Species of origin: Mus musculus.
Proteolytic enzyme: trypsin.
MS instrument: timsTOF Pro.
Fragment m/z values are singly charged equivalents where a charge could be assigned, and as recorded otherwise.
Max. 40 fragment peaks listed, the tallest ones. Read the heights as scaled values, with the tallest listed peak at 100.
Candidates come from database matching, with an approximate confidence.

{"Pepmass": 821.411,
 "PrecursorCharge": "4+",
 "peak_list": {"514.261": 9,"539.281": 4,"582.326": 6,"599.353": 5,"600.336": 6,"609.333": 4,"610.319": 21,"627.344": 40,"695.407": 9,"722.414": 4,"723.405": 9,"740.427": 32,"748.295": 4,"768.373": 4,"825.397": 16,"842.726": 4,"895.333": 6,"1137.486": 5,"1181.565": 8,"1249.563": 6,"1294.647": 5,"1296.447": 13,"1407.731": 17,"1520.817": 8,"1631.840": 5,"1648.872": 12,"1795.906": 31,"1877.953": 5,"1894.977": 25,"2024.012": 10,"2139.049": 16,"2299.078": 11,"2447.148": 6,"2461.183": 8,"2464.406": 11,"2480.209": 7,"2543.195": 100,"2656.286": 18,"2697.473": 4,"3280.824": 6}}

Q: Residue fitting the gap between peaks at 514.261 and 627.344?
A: Taking the difference yields 113.083, in agreement with leucine or isoleucine (L/I), residue mass 113.084.

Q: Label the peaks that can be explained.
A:
- 514.261: b5
- 599.353: a6
- 609.333: b6-H2O
- 610.319: b6-NH3
- 627.344: b6
- 722.414: b7-H2O
- 723.405: b7-NH3
- 740.427: b7
- 748.295: internal PFC(+57.02)DEV
- 768.373: y6
- 825.397: y7
- 1181.565: y10
- 1294.647: y11
- 1407.731: y12
- 1520.817: y13
- 1631.840: y14-NH3
- 1648.872: y14
- 1795.906: y15
- 1877.953: y16-NH3
- 1894.977: y16
- 2024.012: y17
- 2139.049: y18
- 2299.078: y19
- 2543.195: y21
- 2656.286: y22

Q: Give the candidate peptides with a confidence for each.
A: {"ALQSNILPFC(+57.02)DEVM(+15.99)QLLLENLGNENVHR": "almost certain"}

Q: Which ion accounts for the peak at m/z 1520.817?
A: Ion: y13. m/z: 1520.817. Corresponds to the last 13 residues (LLLENLGNENVHR), charge 1+.

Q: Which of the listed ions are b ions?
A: b5, b6 and b7.

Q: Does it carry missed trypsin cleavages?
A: No.

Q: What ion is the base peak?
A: The ion y21 accounts for m/z 2543.195: the last 21 residues (PFCDEVMQLLLENLGNENVHR), charge 1+.